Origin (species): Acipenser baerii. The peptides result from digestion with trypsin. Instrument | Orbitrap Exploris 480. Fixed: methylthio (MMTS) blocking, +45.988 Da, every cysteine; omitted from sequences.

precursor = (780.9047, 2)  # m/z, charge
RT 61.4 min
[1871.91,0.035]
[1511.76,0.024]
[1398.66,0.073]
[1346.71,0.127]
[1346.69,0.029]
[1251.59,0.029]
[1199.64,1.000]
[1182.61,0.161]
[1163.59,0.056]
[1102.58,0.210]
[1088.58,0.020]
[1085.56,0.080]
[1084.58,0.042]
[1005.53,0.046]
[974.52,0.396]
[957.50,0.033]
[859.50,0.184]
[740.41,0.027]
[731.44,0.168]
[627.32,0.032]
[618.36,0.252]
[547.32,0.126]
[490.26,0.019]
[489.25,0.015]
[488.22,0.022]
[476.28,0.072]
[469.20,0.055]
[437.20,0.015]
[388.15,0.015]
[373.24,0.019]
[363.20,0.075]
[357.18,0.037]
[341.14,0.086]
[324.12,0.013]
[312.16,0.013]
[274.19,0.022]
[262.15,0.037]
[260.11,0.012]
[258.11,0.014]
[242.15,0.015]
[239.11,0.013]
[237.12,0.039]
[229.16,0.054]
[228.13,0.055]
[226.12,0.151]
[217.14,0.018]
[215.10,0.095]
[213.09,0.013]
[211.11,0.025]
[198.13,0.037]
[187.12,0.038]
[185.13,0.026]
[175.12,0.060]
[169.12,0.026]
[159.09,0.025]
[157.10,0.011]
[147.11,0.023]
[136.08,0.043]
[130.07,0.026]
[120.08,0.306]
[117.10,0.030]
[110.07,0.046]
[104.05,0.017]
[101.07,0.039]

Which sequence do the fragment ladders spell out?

Precursor m/z = 780.9047, charge = 2+, neutral mass = 1559.795 Da.

The y-ion series, read from the C-terminus, with a start of 19.018 (water plus a proton):
y1 175.12: +156.10 = R
y2 262.15: +87.03 = S
y3 363.20: +101.05 = T
y4 476.28: +113.08 = L/I
y5 547.32: +71.04 = A
y6 618.36: +71.04 = A
y7 731.44: +113.08 = L/I
y8 859.50: +128.06 = Q
y9 974.52: +115.02 = D
y10 1102.58: +128.06 = Q
y11 1199.64: +97.06 = P
y12 1346.71: +147.07 = F
Between the last y ion and the whole peptide (MH+): 214.09 = a gap consistent with D + V

Together the steps give [214.09]FPQDQLAALTSR, with each open stretch written as its mass. L = Leu or Ile.

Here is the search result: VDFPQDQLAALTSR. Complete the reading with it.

- VD: calculated 214.095, observed 214.09
Total: 1559.794 Da calculated, 1559.795 Da from the precursor.

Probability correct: 99%
Annotated peaks:
y11	1199.64
y9	974.52
imm. F	120.08
y6	618.36
y10	1102.58
y8	859.50
y7	731.44
y11-NH3	1182.61
int PQ	226.12
y12	1346.71
y5	547.32
b2	215.10
int PQD	341.14
y10-NH3	1085.56
y3	363.20
y4	476.28
y1	175.12
int PQDQ	469.20
y10-H2O	1084.58
imm. Q	101.07
y2	262.15
y9-NH3	957.50
int LA	185.13
int DFPQ	488.22
int QL	242.15
Likely also present: VQELTMQLFMDHQLHSEVR (3+, m/z 781.05): b2 228.13, y2 274.19, b3 357.18, y4 490.26, y5 627.32, y6 740.41, y8 1005.53, y10 1251.59, y11 1398.66